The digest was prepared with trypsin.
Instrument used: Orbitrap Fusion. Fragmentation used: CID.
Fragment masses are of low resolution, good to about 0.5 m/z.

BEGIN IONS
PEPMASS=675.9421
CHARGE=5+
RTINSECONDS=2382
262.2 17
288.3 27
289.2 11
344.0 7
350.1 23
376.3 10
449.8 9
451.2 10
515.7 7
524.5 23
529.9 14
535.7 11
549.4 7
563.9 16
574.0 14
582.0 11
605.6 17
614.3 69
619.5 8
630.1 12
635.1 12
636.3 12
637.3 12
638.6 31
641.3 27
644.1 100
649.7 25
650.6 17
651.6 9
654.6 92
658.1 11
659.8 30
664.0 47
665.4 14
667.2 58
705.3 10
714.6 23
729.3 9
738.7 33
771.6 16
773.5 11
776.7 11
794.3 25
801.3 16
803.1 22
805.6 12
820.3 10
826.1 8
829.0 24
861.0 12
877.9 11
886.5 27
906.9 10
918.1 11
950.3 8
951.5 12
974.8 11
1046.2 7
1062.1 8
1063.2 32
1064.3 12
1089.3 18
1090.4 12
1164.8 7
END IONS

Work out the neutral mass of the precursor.
Applying (m/z − 1.00728) × 5 yields 3374.674 Da.

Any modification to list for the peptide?
Yes, the peptide carries a TMT 6/10/11-plex tag on the N-terminus and a TMT 6/10/11-plex tag on K24.

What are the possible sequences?
* (tmt)-ASNGNARPETVTNDDEEALDEETK(tmt)RR	0.99

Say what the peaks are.
y(6)++ 524.5; b(9)++ 563.9; y(7)++ 582.0; b(10)++ 614.3; y(8)++ 638.6; b(11)++ 664.0; b(12)++ 714.6; y(10)++ 738.7; b(13)++ 771.6; y(11)++ 803.1; y(19)+++ 826.1; b(14)++ 829.0; b(15)++ 886.5; y(13)++ 918.1; y(14)++ 974.8; b(20)++ 1164.8

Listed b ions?
b9, b10, b11, b12, b13, b14, b15 and b20.